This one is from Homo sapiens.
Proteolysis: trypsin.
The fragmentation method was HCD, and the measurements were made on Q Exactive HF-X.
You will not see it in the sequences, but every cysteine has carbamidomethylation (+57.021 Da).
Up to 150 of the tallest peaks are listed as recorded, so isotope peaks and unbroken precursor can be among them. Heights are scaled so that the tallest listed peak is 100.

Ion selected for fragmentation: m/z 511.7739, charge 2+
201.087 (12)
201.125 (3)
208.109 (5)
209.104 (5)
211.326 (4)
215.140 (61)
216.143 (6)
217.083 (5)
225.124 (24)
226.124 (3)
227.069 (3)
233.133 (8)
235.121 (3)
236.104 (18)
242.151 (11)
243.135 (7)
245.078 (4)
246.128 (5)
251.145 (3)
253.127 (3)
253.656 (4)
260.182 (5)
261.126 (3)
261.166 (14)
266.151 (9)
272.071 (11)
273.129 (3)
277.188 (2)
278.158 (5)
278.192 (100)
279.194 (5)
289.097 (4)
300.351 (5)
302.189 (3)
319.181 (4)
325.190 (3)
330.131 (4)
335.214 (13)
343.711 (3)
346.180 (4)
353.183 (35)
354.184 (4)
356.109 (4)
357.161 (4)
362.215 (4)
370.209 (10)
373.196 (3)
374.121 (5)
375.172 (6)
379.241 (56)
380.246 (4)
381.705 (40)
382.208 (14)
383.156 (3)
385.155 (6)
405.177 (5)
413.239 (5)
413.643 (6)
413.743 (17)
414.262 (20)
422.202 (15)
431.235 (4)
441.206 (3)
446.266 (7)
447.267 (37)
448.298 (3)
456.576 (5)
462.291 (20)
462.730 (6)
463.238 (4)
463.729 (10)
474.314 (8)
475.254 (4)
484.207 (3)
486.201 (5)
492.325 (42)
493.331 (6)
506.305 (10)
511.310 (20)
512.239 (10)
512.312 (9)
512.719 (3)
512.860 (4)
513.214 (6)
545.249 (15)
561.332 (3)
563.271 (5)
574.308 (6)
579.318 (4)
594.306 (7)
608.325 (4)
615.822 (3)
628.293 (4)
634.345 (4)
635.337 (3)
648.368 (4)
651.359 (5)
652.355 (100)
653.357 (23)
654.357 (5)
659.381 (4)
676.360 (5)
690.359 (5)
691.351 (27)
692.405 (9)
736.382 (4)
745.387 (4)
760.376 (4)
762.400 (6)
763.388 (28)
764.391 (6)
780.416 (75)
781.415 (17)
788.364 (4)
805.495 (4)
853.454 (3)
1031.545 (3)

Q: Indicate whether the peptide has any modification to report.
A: Yes, it bears a heavy SILAC label on R8.

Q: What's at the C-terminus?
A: Residue: arginine (R).

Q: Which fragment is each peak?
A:
* 215.14 = a2
* 216.14 = a2 13C
* 225.12 = b2-H2O
* 242.15 = internal LQ
* 243.14 = b2
* 260.18 = y2-H2O
* 261.17 = y2-NH3
* 278.19 = y2
* 279.19 = y2 13C
* 289.10 = internal QC
* 353.18 = b3-H2O
* 354.18 = b3-H2O 13C
* 357.16 = internal CLT-H2O
* 362.22 = y3-NH3
* 375.17 = internal CLT
* 379.24 = y3
* 380.25 = y3 13C
* 381.71 = y6-H2O 2+
* 382.21 = y6-H2O 2+ 13C
* 474.31 = y4-H2O
* 492.33 = y4
* 493.33 = y4 13C
* 634.35 = y5-H2O
* 652.36 = y5
* 653.36 = y5 13C
* 654.36 = y5 13C2
* 762.40 = y6-H2O
* 763.39 = y6-NH3
* 764.39 = y6-NH3 13C
* 780.42 = y6
* 781.42 = y6 13C

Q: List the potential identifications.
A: ELQCLTPR[+6.0201]
Confidence: near certain, 99%

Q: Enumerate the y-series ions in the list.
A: y2, y3, y4, y5 and y6.

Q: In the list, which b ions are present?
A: b2.

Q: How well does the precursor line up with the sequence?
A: Calculation gives m/z 511.7734, hence an error of +1.0 ppm.